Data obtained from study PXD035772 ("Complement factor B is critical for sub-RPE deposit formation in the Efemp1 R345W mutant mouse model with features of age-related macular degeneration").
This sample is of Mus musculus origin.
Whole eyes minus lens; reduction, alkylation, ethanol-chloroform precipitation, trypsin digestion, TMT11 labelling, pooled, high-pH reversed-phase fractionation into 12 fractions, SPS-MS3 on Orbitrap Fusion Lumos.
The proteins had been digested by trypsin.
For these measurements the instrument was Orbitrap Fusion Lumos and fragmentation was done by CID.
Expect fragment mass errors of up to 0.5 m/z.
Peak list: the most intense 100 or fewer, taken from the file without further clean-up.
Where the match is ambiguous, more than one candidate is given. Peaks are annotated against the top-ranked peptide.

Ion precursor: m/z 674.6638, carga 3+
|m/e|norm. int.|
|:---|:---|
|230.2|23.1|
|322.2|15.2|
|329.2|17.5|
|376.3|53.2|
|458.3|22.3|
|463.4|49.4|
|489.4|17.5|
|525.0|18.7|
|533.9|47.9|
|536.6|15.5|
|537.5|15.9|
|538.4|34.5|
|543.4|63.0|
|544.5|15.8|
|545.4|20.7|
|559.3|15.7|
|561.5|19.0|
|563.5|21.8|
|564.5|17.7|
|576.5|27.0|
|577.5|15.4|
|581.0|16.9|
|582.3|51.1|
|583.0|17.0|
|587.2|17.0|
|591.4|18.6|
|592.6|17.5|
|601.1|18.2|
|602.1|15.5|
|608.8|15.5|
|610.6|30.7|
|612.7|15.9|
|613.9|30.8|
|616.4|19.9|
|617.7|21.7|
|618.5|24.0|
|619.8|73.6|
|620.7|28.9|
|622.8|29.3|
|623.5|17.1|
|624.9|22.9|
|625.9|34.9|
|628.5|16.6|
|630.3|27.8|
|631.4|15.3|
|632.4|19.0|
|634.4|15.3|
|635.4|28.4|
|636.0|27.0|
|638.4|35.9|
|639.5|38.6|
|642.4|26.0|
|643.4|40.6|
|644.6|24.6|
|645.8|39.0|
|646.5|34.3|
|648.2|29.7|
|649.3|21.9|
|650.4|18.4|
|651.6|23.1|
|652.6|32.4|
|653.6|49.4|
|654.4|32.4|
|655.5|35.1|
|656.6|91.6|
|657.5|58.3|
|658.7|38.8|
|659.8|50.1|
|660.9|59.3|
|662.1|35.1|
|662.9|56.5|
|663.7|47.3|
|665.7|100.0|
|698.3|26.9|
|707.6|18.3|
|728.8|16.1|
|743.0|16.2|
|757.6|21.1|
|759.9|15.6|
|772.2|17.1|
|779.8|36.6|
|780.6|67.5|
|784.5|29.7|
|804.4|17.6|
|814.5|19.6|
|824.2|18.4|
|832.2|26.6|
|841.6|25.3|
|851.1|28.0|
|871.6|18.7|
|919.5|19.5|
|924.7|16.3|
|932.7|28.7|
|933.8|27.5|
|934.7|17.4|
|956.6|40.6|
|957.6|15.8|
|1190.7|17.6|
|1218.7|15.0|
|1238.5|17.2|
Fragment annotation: 322.2: y2 +RF, 538.4: y4 +TD, 804.4: y6 +EH, 919.5: y7 +D, 533.9: y8++ +F, 591.4: y9++ +D, 1238.5: y10 +G, 543.4: b3 +[+229.1629]-LAE, 656.6: b4 +L, 784.5: b5 +Q, 841.6: b6 +G, 956.6: b7 +D, 1218.7: b9 +FD, 743.0: b11++ +EH, 851.1: b13++ +TD, 619.8: y10++ or b14+++, 544.5: b3 iso1, 957.6: b7 iso1
What it could be:
  [+229.1629]-LAELQGDFDEHTDRF (prob. 0.99)
Elemental formula: C86[13C]4H133N22[15N]O30 | Calculated mass: 2020.9693 Da | Precursor error: +0.1 ppm | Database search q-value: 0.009 | Protein: Isoform 2 of Inhibitor of nuclear factor kappa-B kinase-interacting protein (Ikbip, Q9DBZ1-2) | Protein positions: 243-257 | Taxon: Mus musculus | Measured neutral mass: 2020.970 Da | Peptide ends: one end was not made by the enzyme | Residues whose order the peaks leave open: L1-E3, E10-H11, T12-D13, R14-F15